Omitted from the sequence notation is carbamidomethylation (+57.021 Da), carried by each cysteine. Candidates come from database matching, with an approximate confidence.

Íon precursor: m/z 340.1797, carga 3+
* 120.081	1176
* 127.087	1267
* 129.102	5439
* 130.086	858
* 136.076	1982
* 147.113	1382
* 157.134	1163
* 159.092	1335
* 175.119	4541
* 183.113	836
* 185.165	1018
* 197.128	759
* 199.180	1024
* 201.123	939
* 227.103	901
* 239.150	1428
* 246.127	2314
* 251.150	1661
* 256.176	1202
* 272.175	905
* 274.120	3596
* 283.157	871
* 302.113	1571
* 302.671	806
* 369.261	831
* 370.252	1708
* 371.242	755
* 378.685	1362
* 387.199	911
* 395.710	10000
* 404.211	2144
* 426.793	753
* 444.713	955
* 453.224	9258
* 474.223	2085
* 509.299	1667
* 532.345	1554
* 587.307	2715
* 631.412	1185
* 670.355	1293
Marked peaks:
y(1): 175.12
y(3)^2+: 246.13
y(4)^2+: 302.67
y(5)^2+: 395.71
y(6)^2+: 453.22
y(3)-NH3: 474.22
y(4)-NH3: 587.31
y(6)-NH3^2+: 444.71
a(2): 201.12
a(3): 387.20
int. IC: 274.12
int. DW: 302.11
Imm-W: 159.09
Rank 1: IDWICRR 0.98
Modified residues: only the fixed ones
Intensity explained: 52%
Bonds covered: 5 of 6
Precursor neutral mass: 1017.517 Da

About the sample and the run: The sample analysed here came from Mus musculus. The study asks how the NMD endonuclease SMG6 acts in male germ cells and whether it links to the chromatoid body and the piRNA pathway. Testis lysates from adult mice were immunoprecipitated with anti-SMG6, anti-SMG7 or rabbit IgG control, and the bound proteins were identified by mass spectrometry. Sample details: material: chromatoid body from testis; genotype: control (Smg6 floxed, Ngn3-Cre negative); extract: DDX4 immunoprecipitation (chromatoid body isolation). Proteins were cut into peptides with trypsin. Mass spectrometer: LTQ Orbitrap Elite. Fragmentation method: HCD.